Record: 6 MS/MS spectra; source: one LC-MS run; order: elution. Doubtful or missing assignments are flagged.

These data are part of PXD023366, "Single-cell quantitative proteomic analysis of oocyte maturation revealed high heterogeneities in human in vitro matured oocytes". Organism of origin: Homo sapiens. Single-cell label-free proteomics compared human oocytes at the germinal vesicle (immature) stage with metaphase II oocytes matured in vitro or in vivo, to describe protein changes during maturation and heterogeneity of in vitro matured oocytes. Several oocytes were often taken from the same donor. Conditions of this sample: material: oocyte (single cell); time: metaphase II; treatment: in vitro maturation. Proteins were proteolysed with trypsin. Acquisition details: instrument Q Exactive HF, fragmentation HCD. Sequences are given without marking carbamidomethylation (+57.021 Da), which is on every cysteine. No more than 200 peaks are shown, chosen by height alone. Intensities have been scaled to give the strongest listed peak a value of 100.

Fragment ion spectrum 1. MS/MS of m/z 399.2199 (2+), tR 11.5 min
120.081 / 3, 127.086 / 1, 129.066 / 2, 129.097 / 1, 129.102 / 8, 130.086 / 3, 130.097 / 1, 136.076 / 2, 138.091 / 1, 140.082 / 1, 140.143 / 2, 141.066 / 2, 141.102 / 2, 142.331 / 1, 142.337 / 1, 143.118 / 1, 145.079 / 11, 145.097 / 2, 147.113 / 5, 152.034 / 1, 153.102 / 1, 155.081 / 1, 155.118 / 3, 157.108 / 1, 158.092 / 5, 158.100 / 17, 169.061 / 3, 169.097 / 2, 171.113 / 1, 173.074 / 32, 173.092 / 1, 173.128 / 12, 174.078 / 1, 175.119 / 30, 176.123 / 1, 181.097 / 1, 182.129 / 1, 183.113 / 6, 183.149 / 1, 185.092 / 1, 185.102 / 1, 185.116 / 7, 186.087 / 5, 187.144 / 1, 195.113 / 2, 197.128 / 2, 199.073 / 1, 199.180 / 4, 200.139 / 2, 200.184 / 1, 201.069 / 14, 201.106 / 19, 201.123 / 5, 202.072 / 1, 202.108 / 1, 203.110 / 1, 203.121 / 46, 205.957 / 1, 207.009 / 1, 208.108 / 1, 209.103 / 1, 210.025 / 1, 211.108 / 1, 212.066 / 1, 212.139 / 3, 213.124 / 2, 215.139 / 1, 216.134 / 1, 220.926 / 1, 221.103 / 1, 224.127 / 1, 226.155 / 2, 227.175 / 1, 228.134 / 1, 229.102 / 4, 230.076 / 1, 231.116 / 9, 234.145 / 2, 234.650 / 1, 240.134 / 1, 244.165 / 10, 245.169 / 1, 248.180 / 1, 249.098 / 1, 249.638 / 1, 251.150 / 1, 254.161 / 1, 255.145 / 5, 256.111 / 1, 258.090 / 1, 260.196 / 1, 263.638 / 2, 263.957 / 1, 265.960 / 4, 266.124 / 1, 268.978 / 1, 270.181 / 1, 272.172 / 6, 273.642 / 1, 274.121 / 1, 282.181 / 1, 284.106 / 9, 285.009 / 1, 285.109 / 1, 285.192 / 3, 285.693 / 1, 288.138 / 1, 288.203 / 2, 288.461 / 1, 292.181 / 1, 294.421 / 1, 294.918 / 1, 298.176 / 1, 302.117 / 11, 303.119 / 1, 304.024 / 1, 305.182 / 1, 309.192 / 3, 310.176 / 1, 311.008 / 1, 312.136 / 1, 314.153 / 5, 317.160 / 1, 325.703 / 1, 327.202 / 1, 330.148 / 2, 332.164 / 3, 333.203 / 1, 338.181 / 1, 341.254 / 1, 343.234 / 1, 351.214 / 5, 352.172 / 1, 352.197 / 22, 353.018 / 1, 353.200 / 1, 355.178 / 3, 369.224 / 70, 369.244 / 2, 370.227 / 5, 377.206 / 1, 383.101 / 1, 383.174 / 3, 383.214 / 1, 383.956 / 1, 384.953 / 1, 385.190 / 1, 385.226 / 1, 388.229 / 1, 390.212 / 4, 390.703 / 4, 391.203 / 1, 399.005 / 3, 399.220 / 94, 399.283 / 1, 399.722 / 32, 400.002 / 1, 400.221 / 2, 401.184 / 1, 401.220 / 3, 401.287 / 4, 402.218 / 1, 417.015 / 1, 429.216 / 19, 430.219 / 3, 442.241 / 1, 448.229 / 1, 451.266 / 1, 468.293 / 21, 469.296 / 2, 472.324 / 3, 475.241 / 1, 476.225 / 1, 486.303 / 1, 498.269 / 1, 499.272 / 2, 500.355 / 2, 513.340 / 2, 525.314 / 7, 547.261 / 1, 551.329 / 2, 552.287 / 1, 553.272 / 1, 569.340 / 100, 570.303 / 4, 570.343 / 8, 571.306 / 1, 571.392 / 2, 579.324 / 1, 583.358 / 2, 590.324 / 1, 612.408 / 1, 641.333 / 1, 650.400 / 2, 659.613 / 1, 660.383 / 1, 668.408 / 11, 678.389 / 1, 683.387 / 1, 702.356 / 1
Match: unassigned

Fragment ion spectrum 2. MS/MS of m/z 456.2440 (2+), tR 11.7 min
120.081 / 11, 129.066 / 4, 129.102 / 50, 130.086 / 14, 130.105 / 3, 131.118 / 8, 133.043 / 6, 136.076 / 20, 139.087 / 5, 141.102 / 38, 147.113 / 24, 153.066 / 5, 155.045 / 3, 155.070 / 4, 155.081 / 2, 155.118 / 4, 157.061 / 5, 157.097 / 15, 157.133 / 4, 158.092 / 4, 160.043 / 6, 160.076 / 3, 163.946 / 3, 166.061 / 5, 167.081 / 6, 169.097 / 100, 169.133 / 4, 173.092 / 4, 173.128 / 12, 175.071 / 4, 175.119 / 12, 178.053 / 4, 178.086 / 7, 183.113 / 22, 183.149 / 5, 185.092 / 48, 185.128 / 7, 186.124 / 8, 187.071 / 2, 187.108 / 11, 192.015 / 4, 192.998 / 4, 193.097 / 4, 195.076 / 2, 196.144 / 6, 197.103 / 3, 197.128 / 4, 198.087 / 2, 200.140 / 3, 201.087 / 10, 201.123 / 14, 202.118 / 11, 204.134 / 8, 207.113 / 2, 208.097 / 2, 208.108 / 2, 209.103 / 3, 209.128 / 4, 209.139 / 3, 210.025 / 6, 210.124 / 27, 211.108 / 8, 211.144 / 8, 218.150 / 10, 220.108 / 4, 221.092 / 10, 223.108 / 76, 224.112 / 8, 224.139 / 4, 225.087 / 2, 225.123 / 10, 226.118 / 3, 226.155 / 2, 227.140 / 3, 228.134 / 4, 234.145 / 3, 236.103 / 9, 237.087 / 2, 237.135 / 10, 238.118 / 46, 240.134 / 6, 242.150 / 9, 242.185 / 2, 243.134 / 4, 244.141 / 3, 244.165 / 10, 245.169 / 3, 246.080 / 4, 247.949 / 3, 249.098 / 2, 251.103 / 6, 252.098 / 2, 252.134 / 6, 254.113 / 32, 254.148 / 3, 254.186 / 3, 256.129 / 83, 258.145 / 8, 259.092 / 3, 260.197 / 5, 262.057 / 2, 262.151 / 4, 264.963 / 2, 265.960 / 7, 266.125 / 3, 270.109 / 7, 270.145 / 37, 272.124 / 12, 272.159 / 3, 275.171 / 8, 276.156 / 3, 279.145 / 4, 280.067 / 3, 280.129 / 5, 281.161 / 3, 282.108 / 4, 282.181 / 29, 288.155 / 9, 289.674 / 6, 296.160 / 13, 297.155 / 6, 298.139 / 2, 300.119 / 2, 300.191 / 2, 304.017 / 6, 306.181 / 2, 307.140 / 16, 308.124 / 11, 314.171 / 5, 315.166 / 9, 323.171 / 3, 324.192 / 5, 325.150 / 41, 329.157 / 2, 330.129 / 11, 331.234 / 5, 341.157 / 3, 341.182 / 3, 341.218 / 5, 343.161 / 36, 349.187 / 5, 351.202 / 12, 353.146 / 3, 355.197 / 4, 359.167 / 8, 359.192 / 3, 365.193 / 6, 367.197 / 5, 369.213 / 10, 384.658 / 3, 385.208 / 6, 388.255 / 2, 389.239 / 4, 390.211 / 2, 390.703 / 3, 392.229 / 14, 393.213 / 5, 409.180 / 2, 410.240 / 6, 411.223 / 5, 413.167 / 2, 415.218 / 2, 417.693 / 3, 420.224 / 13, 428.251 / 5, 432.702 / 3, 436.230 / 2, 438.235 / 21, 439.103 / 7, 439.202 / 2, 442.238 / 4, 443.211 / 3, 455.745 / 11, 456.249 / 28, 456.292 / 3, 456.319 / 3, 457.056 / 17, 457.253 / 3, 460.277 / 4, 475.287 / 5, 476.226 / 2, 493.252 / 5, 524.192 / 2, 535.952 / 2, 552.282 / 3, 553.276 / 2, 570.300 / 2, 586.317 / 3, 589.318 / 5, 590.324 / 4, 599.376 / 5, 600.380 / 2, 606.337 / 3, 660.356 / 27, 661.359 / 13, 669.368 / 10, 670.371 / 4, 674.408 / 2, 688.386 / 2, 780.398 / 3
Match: PGPAEELAK
Est. probability: 0.90
Mods: none
Formula: C40H66N10O14
Mass error: -2.8 ppm
From protein: ATP-dependent RNA helicase DHX8 (DHX8, Q14562)
Explained peaks: {"129.102": "y1-H2O", "660.356": "y6", "147.113": "y1", "130.086": "y1-NH3", "201.123": "y2-NH3", "661.359": "y6 M+1", "218.150": "y2", "252.134": "b3", "589.318": "y5", "331.234": "y3", "460.277": "y4", "590.324": "y5 M+1", "224.139": "a3", "200.140": "y2-H2O", "323.171": "b4", "130.105": "y1-H2O M+1", "155.081": "b2"}

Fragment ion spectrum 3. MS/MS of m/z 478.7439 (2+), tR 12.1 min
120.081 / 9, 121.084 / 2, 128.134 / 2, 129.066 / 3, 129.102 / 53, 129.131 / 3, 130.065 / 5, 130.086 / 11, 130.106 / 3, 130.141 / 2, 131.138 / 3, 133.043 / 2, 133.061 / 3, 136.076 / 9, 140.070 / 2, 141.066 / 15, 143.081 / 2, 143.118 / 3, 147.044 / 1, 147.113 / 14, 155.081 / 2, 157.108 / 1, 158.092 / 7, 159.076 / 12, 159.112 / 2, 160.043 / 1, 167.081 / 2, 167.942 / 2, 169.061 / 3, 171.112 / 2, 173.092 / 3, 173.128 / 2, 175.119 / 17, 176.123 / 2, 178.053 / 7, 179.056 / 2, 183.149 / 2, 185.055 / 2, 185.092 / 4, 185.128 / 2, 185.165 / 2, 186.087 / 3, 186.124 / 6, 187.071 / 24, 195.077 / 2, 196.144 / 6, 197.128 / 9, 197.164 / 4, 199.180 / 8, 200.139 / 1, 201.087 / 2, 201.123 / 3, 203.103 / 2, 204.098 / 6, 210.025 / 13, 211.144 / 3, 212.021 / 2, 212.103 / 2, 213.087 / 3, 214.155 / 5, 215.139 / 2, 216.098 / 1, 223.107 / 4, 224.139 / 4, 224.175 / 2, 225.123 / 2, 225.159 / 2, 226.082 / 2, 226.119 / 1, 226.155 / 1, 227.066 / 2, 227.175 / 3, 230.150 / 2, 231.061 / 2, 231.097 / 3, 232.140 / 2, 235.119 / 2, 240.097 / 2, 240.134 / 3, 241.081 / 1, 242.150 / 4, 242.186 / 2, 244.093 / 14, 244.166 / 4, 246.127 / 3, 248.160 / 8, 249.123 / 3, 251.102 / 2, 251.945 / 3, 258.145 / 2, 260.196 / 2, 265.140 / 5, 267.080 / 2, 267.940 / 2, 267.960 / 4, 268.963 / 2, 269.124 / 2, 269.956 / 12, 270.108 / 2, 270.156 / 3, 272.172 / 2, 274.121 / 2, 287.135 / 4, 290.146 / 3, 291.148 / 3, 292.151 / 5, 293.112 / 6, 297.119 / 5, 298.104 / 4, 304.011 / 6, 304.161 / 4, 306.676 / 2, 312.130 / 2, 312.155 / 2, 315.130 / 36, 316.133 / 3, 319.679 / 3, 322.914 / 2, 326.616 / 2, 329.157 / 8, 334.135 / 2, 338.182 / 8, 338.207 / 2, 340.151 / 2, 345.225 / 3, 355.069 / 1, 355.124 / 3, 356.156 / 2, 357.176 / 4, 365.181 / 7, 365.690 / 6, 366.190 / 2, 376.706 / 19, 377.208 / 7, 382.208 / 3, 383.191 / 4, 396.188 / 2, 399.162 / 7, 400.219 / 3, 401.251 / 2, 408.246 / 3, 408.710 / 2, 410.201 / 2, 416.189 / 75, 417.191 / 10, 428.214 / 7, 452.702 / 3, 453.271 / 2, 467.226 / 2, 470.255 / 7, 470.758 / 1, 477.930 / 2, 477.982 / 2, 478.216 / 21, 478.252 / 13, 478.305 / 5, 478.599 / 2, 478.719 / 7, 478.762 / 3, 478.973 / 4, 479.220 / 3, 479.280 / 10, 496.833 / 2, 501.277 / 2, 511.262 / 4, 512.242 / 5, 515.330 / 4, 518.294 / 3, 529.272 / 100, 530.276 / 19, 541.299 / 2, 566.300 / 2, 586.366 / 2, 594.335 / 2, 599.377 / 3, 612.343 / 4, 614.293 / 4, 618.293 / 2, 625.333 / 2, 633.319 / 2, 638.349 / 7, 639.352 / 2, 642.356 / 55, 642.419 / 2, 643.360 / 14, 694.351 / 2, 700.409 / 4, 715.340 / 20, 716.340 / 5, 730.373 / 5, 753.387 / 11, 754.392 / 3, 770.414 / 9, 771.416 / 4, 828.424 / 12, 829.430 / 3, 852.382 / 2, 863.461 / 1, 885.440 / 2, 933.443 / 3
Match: ADQLLSN(-nh3)GR
Est. probability: 0.75
Explained peaks: {"529.272": "y5", "416.189": "y4", "642.356": "y6", "315.130": "b3", "187.071": "b2", "376.706": "y7-H2O 2+", "530.276": "y5 M+1", "175.119": "y1", "643.360": "y6 M+1", "244.093": "DQ internal", "159.076": "a2", "753.387": "y7-NH3", "417.191": "y4 M+1", "770.414": "y7", "329.157": "y3", "199.180": "LL-CO internal", "399.162": "y4-NH3", "428.214": "b4", "377.208": "y7-H2O 2+ M+1", "158.092": "y1-NH3", "265.140": "y5 2+", "214.155": "QL-CO internal", "512.242": "y5-NH3", "297.119": "b3-H2O", "357.176": "DQL internal", "242.150": "QL internal", "511.262": "y5-H2O", "287.135": "a3", "298.104": "b3-NH3", "771.416": "y7 M+1", "754.392": "y7-NH3 M+1", "201.123": "LS internal", "316.133": "b3 M+1", "400.219": "a4", "227.175": "LL internal", "169.061": "b2-H2O", "312.130": "y3-NH3", "541.299": "b5", "173.128": "LS-CO internal", "410.201": "b4-H2O", "625.333": "y6-NH3", "232.140": "y2", "185.055": "SN(-nh3) internal", "885.440": "y8", "176.123": "y1 M+1", "216.098": "DQ-CO internal", "157.108": "y1-H2O"}

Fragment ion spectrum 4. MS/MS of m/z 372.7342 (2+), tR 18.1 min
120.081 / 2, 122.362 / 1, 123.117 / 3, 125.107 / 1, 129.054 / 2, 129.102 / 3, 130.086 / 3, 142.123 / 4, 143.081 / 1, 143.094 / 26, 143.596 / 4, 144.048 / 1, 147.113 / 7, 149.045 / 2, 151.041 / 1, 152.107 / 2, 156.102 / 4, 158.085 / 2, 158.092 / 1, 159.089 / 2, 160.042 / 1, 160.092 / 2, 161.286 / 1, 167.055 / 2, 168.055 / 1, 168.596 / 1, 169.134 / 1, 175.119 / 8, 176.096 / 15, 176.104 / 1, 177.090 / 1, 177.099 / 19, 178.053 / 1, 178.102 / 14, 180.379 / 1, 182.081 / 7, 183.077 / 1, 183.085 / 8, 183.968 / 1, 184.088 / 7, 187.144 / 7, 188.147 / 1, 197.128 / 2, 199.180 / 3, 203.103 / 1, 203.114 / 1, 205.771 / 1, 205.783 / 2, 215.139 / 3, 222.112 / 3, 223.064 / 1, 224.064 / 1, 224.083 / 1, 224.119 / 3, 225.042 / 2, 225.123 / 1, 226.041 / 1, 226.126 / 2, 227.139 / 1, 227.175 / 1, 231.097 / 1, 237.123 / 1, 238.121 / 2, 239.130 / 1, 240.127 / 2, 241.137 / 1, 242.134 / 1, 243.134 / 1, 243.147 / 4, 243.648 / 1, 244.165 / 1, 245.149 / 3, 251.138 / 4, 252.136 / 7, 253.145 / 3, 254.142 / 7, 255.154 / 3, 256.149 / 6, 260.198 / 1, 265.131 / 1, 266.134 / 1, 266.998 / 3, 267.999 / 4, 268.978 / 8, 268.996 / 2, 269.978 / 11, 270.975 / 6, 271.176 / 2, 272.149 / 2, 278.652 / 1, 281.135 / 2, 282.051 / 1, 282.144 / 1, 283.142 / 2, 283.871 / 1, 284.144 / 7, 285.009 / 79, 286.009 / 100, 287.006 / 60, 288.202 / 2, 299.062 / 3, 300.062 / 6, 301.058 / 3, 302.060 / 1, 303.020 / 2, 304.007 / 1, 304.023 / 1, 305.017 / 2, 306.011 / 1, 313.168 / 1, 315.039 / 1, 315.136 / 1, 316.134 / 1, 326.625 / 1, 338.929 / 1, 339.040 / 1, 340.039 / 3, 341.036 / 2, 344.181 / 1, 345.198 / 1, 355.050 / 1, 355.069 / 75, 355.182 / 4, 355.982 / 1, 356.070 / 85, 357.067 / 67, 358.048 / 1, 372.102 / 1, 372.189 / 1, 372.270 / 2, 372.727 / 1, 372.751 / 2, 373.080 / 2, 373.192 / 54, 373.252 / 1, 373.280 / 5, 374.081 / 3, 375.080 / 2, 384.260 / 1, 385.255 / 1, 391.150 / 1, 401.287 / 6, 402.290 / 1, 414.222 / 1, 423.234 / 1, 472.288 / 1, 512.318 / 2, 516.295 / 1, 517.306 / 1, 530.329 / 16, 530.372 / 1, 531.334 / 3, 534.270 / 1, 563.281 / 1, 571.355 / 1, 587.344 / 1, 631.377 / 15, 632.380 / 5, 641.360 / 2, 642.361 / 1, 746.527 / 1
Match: unassigned

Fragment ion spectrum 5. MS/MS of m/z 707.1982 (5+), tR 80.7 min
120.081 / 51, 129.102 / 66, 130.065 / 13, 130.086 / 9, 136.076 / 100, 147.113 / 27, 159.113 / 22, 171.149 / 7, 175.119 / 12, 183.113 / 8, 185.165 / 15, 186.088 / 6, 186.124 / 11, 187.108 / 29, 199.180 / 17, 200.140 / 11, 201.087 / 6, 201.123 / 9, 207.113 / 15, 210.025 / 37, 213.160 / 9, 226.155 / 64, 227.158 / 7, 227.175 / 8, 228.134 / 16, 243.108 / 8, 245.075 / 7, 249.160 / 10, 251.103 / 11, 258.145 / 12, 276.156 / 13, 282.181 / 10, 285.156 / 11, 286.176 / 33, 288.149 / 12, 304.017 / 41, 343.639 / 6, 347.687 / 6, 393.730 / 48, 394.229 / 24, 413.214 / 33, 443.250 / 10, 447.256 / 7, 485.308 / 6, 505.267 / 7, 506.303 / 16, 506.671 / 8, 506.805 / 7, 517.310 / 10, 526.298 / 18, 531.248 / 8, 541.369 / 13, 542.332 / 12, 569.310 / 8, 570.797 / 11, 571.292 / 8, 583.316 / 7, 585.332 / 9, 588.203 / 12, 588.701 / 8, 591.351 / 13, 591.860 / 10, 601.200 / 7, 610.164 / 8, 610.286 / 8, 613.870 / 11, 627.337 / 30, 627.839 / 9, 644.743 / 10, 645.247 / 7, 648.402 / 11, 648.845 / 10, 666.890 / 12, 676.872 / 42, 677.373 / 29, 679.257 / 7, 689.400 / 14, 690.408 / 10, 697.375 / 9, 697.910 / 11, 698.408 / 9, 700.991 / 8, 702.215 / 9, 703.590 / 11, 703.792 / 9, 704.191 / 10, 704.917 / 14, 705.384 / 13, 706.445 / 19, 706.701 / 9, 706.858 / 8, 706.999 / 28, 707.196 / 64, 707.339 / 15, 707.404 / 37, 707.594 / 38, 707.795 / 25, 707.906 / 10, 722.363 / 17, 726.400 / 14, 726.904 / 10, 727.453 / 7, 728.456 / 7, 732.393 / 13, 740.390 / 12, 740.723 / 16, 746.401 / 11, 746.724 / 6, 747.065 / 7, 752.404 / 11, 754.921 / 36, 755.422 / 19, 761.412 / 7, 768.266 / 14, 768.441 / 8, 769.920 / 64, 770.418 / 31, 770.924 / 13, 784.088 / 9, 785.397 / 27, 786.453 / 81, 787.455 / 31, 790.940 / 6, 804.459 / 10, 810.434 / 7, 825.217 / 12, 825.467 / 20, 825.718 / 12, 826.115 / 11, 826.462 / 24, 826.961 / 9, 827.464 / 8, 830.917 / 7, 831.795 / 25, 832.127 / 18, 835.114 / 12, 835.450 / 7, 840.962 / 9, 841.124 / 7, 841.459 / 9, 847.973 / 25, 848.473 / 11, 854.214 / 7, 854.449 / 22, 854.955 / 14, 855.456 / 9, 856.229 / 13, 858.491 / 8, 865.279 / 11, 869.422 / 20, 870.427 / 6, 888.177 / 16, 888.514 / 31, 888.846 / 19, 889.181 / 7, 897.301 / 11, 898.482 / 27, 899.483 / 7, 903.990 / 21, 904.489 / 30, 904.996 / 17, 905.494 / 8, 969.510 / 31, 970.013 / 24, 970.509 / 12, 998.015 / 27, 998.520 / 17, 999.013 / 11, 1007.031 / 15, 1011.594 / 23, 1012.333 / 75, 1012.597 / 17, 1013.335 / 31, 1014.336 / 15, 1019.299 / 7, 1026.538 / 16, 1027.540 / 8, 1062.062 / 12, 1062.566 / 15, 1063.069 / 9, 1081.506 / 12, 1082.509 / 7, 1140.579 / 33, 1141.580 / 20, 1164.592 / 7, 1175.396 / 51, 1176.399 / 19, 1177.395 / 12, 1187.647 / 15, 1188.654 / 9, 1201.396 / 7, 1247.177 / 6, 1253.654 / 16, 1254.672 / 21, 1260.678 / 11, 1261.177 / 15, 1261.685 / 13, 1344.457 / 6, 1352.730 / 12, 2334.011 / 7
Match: SFARPYFPDLLRMIVMGKNLGIPKPFGPQIK via the M+1 peak
Est. probability: 0.99
Mods: none
Formula: C167H264N42O38S2
From protein: Inactive protein-arginine deiminase type-6 (PADI6, Q6TGC4)
Explained peaks: {"136.076": "Y immonium", "786.453": "y7", "129.102": "y1-H2O", "707.196": "parent 5+ M+1", "120.081": "F immonium", "393.730": "y7 2+", "787.455": "y7 M+1", "969.510": "b16 2+", "888.514": "y24 3+ M+1", "904.489": "b15 2+ M+1", "706.999": "parent 5+", "998.015": "b17 2+", "147.113": "y1", "394.229": "y7 2+ M+1", "970.013": "b16 2+ M+1", "1011.594": "y9", "854.449": "b14 2+", "903.990": "b15 2+", "869.422": "b7", "888.846": "y24 3+ M+2", "1012.597": "y9 M+1", "904.996": "b15 2+ M+2", "998.520": "b17 2+ M+1", "722.363": "b6", "888.177": "y24 3+", "506.303": "y9 2+", "207.113": "a2", "1261.177": "b22 2+ M+1", "1062.566": "b18 2+ M+1", "689.400": "y6", "854.955": "b14 2+ M+1", "726.400": "PDLLRM internal", "704.917": "y13 2+", "591.351": "y11 2+", "732.393": "b12 2+", "1261.685": "b22 2+ M+2", "1062.062": "b18 2+", "542.332": "y5", "970.509": "b16 2+ M+2", "1081.506": "b9", "746.401": "b19 3+", "703.590": "parent-NH3 5+", "999.013": "b17 2+ M+2", "285.156": "NLG internal", "1260.678": "b22 2+", "690.408": "y6 M+1", "1063.069": "b18 2+ M+2", "703.792": "parent-NH3 5+ M+1", "855.456": "b14 2+ M+2", "130.086": "y1-NH3", "784.088": "b20 3+", "905.494": "b15 2+ M+3", "1082.509": "b9 M+1", "889.181": "y24 3+ M+3", "506.805": "y9 2+ M+1", "870.427": "b7 M+1", "485.308": "y4"}

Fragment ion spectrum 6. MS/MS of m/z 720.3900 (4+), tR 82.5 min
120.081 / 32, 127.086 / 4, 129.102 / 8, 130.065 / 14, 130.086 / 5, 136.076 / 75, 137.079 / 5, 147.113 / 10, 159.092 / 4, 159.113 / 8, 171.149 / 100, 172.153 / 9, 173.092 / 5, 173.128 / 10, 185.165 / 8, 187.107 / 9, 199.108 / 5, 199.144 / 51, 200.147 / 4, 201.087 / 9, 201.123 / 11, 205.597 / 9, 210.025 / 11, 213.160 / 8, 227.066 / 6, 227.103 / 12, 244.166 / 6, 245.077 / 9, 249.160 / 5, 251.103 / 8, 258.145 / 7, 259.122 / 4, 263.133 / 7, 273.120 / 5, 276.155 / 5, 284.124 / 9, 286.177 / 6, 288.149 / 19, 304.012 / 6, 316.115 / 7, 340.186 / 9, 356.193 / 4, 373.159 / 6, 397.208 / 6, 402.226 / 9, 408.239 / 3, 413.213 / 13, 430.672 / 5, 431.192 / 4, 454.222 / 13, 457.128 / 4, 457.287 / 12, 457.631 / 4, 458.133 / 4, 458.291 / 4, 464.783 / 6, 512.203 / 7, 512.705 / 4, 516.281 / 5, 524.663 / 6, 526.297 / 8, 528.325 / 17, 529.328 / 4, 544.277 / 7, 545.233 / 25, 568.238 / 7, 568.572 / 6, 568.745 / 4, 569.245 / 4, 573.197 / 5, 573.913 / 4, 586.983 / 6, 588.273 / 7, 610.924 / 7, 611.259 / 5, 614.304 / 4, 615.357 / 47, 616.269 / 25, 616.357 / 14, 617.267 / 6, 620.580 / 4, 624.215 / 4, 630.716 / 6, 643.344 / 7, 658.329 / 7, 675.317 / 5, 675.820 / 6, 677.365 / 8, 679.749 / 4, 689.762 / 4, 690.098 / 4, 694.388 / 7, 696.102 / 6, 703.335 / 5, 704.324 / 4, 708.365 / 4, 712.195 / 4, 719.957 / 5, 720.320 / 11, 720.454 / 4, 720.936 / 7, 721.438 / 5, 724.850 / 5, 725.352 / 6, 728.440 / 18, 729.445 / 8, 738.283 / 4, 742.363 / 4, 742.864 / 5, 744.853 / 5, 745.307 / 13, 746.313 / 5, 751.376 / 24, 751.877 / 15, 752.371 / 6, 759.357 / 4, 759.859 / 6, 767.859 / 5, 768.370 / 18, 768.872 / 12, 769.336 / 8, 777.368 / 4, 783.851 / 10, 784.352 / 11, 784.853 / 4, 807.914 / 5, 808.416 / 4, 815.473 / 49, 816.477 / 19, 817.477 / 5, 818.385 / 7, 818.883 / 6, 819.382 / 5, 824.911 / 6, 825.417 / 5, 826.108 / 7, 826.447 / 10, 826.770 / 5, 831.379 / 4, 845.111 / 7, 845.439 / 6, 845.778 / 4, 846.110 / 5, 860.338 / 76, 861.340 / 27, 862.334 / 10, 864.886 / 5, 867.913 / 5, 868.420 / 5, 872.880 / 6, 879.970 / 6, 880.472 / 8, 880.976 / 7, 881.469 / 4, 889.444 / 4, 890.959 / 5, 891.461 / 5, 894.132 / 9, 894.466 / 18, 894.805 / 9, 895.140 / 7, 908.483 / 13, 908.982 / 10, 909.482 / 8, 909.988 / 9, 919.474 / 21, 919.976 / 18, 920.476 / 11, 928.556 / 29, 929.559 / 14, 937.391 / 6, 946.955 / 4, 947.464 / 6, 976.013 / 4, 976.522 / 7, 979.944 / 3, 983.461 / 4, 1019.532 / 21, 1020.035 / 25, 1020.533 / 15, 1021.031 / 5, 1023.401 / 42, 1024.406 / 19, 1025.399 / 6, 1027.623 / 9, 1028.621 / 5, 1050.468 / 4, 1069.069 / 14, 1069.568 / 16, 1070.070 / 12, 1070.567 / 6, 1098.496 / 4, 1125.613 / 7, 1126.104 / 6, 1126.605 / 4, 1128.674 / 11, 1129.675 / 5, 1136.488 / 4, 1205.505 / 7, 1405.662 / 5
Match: VVFGPELVSLGPEEQFTVLSLSAGRPK with a sodium ion in place of a proton (+21.982 Da) (unlocalised)
Est. probability: 0.90
From protein: Major vault protein (MVP, Q14764)
Explained peaks: {"171.149": "a2", "199.144": "b2", "815.473": "y8", "615.357": "y6", "120.081": "F immonium", "928.556": "y9", "1020.035": "y19 2+ M+1", "1019.532": "y19 2+", "919.474": "y17 2+", "816.477": "y8 M+1", "728.440": "y7", "894.466": "y25 3+ M+1", "919.976": "y17 2+ M+1", "528.325": "y5", "1069.568": "y20 2+ M+1", "1020.533": "y19 2+ M+2", "929.559": "y9 M+1", "1069.069": "y20 2+", "616.357": "y6 M+1", "1070.070": "y20 2+ M+2", "457.287": "y4", "920.476": "y17 2+ M+2", "1128.674": "y11", "147.113": "y1", "826.447": "y23 3+ M+1", "894.132": "y25 3+", "1027.623": "y10", "172.153": "a2 M+1", "894.805": "y25 3+ M+2", "340.186": "PEL internal", "284.124": "GPE internal", "129.102": "y1-H2O", "729.445": "y7 M+1", "258.145": "SLG internal", "976.522": "y18 2+ M+1", "1125.613": "y21 2+", "845.111": "y24 3+", "826.108": "y23 3+", "895.140": "y25 3+ M+3", "464.783": "y9 2+", "244.166": "y2", "845.439": "y24 3+ M+1", "397.208": "GPEL internal", "1070.567": "y20 2+ M+3", "890.959": "y16 2+", "891.461": "y16 2+ M+1", "1028.621": "y10 M+1", "130.086": "y1-NH3", "846.110": "y24 3+ M+3", "1021.031": "y19 2+ M+3", "817.477": "y8 M+2", "1129.675": "y11 M+1", "976.013": "y18 2+", "458.291": "y4 M+1", "529.328": "y5 M+1", "431.192": "FGPE internal", "845.778": "y24 3+ M+2", "200.147": "b2 M+1", "408.239": "y8 2+"}